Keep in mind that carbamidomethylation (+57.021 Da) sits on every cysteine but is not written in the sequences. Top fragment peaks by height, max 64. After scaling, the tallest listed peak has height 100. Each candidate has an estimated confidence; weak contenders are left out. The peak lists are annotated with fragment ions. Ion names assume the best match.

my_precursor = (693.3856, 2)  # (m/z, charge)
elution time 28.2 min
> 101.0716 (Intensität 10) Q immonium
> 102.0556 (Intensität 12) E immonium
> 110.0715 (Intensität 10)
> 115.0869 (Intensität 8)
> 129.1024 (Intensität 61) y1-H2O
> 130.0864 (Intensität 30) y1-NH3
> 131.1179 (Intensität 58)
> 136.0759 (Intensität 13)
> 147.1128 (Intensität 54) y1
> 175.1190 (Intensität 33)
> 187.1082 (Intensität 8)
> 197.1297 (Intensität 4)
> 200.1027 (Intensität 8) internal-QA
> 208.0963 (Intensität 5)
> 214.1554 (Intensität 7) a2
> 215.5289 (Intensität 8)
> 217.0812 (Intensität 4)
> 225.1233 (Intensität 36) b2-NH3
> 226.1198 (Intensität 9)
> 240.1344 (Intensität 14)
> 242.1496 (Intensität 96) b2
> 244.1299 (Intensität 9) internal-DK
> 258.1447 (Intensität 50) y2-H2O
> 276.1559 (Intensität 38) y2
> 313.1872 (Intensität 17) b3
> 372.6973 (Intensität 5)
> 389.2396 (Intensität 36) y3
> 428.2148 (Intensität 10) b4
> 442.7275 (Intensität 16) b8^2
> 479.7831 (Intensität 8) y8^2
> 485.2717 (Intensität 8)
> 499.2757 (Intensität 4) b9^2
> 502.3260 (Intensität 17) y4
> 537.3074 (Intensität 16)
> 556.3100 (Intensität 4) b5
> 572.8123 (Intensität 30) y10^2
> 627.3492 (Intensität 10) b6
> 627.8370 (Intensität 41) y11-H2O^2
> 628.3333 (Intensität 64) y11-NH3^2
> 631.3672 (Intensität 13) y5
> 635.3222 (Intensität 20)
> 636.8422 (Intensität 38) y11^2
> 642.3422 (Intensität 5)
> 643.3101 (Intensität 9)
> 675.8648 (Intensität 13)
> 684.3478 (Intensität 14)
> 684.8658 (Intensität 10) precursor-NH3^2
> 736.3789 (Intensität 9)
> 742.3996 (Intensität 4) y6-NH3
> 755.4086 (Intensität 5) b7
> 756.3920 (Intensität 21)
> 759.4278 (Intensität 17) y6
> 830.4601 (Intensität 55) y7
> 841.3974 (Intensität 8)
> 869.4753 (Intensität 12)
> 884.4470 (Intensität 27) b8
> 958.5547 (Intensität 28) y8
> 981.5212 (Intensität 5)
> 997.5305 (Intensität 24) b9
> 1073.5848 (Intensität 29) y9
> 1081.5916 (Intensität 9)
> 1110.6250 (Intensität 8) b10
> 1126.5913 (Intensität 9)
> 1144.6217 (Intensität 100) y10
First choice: IQADKAQEILEK
Estimated confidence: very strong, 99%
Modifications: none | Chemical formula: C60H104N16O21 | Calculated mass: 1384.7562 Da | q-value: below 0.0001 | From protein: Uncharacterized protein (FRAAL6767, Q0RAZ8) | Position in protein: 140-151 | Measured neutral mass: 1384.757 Da | Order not shown by the fragments: none

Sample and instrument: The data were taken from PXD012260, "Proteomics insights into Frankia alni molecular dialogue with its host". The sample comes from Frankia alni ACN14a. Experimental condition: strain: ACN14a. The digesting enzyme was trypsin. For these measurements the instrument was Q Exactive.